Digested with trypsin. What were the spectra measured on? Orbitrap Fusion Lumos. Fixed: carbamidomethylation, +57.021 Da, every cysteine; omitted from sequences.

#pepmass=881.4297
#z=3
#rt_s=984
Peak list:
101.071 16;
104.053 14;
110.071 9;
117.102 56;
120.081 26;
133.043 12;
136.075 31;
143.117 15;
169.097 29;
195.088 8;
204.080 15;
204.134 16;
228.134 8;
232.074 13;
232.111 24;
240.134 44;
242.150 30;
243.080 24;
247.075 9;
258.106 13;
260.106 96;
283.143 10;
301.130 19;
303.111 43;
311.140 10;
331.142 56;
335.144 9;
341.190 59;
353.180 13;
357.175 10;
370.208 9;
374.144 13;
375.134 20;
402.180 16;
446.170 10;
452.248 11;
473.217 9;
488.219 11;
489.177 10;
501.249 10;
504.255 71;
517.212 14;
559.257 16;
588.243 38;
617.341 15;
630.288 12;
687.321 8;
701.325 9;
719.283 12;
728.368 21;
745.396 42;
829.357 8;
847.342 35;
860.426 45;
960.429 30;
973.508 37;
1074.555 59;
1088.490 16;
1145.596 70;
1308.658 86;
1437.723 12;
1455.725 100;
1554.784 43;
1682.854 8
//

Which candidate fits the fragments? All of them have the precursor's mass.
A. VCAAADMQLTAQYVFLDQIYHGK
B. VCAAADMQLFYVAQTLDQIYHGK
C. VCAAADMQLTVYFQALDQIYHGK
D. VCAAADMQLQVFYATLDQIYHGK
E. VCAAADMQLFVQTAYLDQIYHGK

Answer: D
Matched ions (b and y): 16 for A, 17 for B, 16 for C, 23 for D and 17 for E.

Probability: 99%
Explained peaks: 101.071 Q immonium; 104.053 M immonium; 110.071 H immonium; 120.081 F immonium; 133.043 C(cam) immonium; 136.075 Y immonium; 195.088 internal-HG; 204.080 internal-CA-CO; 204.134 y2; 228.134 internal-QV; 232.074 internal-CA; 232.111 a2; 242.150 internal-QL; 247.075 internal-DM; 258.106 internal-AAD; 260.106 b2; 283.143 internal-FY-CO; 301.130 internal-YH; 303.111 internal-CAA; 311.140 internal-FY; 331.142 b3; 341.190 y3; 357.175 internal-LDQ; 370.208 internal-QLQ; 375.134 internal-DMQ; 402.180 b4; 446.170 internal-ADMQ; 473.217 b5; 488.219 internal-DMQL; 501.249 internal-MQLQ; 504.255 y4; 588.243 b6; 617.341 y5; 719.283 b7; 728.368 y12++; 745.396 y6; 847.342 b8; 860.426 y7; 960.429 b9; 973.508 y8; 1074.555 y9; 1088.490 b10; 1145.596 y10; 1308.658 y11; 1437.723 y12-H2O; 1455.725 y12; 1554.784 y13; 1682.854 y14